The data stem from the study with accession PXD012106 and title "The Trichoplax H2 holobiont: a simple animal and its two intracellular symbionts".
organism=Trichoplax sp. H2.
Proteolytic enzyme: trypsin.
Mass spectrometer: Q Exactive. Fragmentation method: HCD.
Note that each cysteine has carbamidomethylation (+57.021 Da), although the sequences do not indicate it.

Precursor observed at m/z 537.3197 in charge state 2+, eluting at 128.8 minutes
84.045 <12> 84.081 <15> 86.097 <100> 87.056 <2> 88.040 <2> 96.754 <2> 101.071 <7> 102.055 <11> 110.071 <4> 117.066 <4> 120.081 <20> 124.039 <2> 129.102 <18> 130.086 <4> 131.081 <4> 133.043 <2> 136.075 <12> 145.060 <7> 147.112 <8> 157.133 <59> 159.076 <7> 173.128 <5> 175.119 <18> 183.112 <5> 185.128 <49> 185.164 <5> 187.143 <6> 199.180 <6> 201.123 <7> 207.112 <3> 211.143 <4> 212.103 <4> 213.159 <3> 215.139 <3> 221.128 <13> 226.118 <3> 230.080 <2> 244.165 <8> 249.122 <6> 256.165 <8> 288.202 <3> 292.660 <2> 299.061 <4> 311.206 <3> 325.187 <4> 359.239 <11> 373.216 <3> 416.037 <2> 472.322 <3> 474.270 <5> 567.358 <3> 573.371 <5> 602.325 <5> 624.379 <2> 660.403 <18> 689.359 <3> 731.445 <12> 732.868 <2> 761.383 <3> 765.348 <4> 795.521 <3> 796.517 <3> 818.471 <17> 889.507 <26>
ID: ALASASTIAIR (0.99)
Modifications: none
Molecular formula: C46H84N14O15
Cleavages seen: 9 of 10
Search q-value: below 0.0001
Observed mass: 1072.625 Da
Residues whose order the peaks leave open: A1-L2
Ions assigned: 86.097 (L/I immonium), 157.133 (a2+), 185.128 (b2+), 889.507 (y9+), 175.119 (y1+), 660.403 (y6+), 818.471 (y8+), 731.445 (y7+), 359.239 (y3+), 256.165 (b3+), 159.076 (int. AS), 187.143 (int. TI-CO), 573.371 (y5+), 131.081 (int. AS-CO), 325.187 (b4-H2O+), 215.139 (int. TI), 288.202 (y2+), 472.322 (y4+)